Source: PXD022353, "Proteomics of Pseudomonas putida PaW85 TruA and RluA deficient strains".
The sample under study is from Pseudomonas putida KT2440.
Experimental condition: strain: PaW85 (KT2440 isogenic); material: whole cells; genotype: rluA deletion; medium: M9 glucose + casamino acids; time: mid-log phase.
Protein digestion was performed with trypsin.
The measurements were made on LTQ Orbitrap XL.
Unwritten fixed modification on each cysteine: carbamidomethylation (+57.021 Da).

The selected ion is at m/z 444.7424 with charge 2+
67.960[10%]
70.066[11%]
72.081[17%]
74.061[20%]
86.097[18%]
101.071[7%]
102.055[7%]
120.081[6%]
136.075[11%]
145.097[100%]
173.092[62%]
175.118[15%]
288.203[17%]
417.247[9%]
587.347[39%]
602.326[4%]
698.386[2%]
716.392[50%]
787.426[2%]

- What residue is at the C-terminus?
  Arginine, symbol R.

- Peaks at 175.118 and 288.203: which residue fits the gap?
  Here the gap is 113.085, a match for leucine or isoleucine (L/I) with its residue mass of 113.084.

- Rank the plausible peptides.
    TAEGIELR (almost certain, 99%)

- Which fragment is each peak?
  y1 175.118
y2 288.203
y3 417.247
y5 587.347
y6 716.392
y7 787.426
b2 173.092
y6-H2O 698.386
a1 74.061
a2 145.097
imm L/I 86.097
imm E 102.055